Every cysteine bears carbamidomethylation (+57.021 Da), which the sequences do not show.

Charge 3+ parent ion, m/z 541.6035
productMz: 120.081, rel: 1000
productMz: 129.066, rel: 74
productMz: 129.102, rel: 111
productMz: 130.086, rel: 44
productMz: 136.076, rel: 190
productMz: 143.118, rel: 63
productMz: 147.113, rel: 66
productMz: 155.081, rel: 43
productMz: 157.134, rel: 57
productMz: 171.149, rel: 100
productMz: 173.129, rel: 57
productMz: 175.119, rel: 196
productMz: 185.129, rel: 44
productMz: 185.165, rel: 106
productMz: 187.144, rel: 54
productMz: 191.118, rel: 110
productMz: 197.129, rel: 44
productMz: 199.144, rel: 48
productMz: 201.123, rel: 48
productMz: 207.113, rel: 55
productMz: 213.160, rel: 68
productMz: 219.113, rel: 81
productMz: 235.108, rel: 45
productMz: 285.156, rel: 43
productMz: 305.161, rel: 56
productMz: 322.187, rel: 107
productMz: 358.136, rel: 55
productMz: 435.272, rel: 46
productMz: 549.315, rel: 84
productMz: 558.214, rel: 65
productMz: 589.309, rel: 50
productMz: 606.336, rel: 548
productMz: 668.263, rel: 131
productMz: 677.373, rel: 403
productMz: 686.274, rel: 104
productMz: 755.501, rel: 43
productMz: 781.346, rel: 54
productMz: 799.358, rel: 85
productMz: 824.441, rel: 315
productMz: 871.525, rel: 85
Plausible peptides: {"AGAGGDEAGIFAGNLFR": "99%"}
Molecular formula: C71H107N21O23; Calculated mass: 1621.7849 Da; Precursor mass error: +2.3 ppm; Share of listed intensity explained: 71%; Cleavages seen: 10 of 16; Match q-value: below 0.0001; From protein: Peptide chain release factor 1 (prfA, B6EHH5); Organism: Aliivibrio salmonicida; Precursor neutral mass: 1621.789 Da; Order taken from the database: A1-G2, A3-E7, A8-G9
Peak labels:
productMz: 120.081, rel: 1000, annotation: immonium F
productMz: 129.066, rel: 74, annotation: b2
productMz: 129.102, rel: 111, annotation: ?
productMz: 130.086, rel: 44, annotation: ?
productMz: 136.076, rel: 190, annotation: ?
productMz: 143.118, rel: 63, annotation: ?
productMz: 147.113, rel: 66, annotation: ?
productMz: 155.081, rel: 43, annotation: ?
productMz: 157.134, rel: 57, annotation: ?
productMz: 171.149, rel: 100, annotation: ?
productMz: 173.129, rel: 57, annotation: ?
productMz: 175.119, rel: 196, annotation: y1
productMz: 185.129, rel: 44, annotation: ?
productMz: 185.165, rel: 106, annotation: ?
productMz: 187.144, rel: 54, annotation: ?
productMz: 191.118, rel: 110, annotation: internal FA-CO
productMz: 197.129, rel: 44, annotation: ?
productMz: 199.144, rel: 48, annotation: ?
productMz: 201.123, rel: 48, annotation: ?
productMz: 207.113, rel: 55, annotation: ?
productMz: 213.160, rel: 68, annotation: ?
productMz: 219.113, rel: 81, annotation: internal FA
productMz: 235.108, rel: 45, annotation: ?
productMz: 285.156, rel: 43, annotation: internal GNL
productMz: 305.161, rel: 56, annotation: y2-NH3
productMz: 322.187, rel: 107, annotation: y2
productMz: 358.136, rel: 55, annotation: ?
productMz: 435.272, rel: 46, annotation: y3
productMz: 549.315, rel: 84, annotation: y4
productMz: 558.214, rel: 65, annotation: b7
productMz: 589.309, rel: 50, annotation: y5-NH3
productMz: 606.336, rel: 548, annotation: y5
productMz: 668.263, rel: 131, annotation: b9-H2O
productMz: 677.373, rel: 403, annotation: y6
productMz: 686.274, rel: 104, annotation: b9
productMz: 755.501, rel: 43, annotation: ?
productMz: 781.346, rel: 54, annotation: b10-H2O
productMz: 799.358, rel: 85, annotation: b10
productMz: 824.441, rel: 315, annotation: y7
productMz: 871.525, rel: 85, annotation: ?

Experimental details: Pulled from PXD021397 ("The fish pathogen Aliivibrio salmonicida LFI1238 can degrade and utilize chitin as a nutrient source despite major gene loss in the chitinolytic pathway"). Biological source: Aliivibrio salmonicida LFI1238. Recorded for this sample: strain: LFI1238; medium: minimal medium with 1% beta-chitin as sole carbon source; time: mid-exponential phase. The digest was prepared with trypsin. Spectra were acquired by HCD fragmentation; the instrument was Q Exactive.